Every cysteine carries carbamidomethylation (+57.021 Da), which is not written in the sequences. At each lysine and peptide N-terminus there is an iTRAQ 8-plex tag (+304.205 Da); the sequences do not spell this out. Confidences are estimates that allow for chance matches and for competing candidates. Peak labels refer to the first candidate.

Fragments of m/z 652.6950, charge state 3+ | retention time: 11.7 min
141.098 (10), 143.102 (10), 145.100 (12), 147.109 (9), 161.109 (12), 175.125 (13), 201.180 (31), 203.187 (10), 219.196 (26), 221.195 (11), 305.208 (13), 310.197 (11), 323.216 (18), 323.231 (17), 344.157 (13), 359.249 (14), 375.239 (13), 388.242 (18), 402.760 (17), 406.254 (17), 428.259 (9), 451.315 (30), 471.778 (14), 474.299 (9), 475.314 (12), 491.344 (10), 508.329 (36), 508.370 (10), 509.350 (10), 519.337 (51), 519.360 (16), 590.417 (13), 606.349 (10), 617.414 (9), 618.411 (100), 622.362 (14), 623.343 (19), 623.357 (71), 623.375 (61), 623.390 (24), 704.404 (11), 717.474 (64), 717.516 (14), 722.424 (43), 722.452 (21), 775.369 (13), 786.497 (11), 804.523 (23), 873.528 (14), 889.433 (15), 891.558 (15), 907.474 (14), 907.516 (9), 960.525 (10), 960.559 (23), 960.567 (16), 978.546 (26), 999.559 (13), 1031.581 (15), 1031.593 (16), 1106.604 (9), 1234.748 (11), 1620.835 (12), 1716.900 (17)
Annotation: 305.21 [intact tag]; 344.16 [internal-SAGQ]; 406.25 [b(1)]; 451.32 [y(1)]; 491.34 [a(2)]; 508.33 [y(2)]; 519.34 [b(2)]; 590.42 [a(3)]; 606.35 [y(3)-NH3]; 618.41 [b(3)]; 623.38 [y(3)]; 717.47 [b(4)]; 722.42 [y(4)]; 786.50 [b(5)-H2O]; 804.52 [b(5)]; 873.53 [b(6)-H2O]; 891.56 [b(6)]; 907.52 [y(6)]; 960.57 [b(7)-H2O]; 978.55 [b(7)]; 1031.59 [b(8)-H2O]; 1106.60 [b(9)]
What it could be:
  TIVVSSSAGQVN[Deamidated]GK - 0.99
Modified residues: deamidation on N12; Precursor mass error: -26.4 ppm; Bonds covered: 13 of 13; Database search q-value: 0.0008; Precursor neutral mass: 1955.063 Da; Residues the ladder does not order: none

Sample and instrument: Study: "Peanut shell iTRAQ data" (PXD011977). Species of origin: Arachis hypogaea. Sample conditions: run type: fraction series; material: shell; extract: high-pH reversed-phase peptide fraction; itraq channels: mixed treatment conditions. Cleaved with trypsin. Measured on TripleTOF 5600.